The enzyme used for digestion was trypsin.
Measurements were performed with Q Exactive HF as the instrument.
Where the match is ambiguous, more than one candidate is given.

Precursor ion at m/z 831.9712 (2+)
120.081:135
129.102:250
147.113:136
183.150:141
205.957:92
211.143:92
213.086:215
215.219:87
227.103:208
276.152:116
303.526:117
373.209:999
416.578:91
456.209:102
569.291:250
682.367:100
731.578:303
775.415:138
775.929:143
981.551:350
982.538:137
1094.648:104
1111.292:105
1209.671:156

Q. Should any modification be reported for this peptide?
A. No modifications to list.

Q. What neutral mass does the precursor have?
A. 1661.928 Da, the result of (m/z minus 1.00728) times 2.

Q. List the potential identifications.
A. IPDKDLPLLGLDPEK
Match probability: 99%

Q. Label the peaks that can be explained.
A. y1-18 (129.102) | y1 (147.113) | a2 (183.150) | b2 (211.143) | int. PD (213.086) | int. PE (227.103) | y2 (276.152) | y3 (373.209) | int. PDKD (456.209) | b5 (569.291) | b6 (682.367) | y14(2+) (775.415) | y9 (981.551) | y10 (1094.648) | y11 (1209.671)

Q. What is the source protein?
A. DNA-directed RNA polymerase subunit Rpo1N (rpoA1, A0A5C0XPL7), residues 193 to 207; it is shared, with other genes numbering 1.

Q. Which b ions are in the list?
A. b2, b5 and b6.

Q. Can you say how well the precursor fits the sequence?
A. Compared with the calculated m/z (831.9693), the error amounts to +2.3 ppm.